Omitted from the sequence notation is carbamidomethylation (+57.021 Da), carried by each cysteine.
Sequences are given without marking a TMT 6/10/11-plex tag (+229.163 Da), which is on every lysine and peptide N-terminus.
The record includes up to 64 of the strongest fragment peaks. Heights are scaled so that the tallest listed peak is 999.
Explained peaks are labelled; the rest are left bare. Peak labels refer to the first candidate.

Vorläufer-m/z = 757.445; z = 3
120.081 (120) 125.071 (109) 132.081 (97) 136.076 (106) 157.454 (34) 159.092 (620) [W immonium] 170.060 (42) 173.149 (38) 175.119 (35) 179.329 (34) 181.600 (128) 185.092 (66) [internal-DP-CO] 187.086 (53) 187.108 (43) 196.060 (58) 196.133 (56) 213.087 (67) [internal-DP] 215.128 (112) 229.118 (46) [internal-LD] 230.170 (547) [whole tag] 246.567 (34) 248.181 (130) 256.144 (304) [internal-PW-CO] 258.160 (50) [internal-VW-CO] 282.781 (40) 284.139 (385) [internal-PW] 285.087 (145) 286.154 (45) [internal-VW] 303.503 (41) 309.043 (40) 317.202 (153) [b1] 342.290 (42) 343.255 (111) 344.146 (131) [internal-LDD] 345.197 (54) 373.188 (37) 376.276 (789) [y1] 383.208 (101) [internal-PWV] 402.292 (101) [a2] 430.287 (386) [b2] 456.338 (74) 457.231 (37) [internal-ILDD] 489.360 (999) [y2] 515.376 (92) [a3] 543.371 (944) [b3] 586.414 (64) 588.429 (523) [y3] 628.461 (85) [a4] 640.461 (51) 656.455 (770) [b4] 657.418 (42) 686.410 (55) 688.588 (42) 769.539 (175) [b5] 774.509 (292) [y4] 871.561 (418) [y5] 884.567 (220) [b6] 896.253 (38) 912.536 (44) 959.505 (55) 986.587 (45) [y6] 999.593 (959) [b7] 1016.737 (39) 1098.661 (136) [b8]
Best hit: SLLILDDVWDPWVLK
Assignment confidence: almost certain, 99%
Molecular formula: C104[13C]8H174N20[15N]2O27; Intensity explained: 81%; Backbone bonds with an ion: 14 of 14; Source protein: Apoptotic protease-activating factor 1 (Apaf1, Q9EPV5); Taxon: Rattus norvegicus

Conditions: The analysed material came from Rattus norvegicus. Recorded for this sample: material: whole brain. Enzyme: trypsin. How were the spectra acquired? On Orbitrap Fusion, using HCD.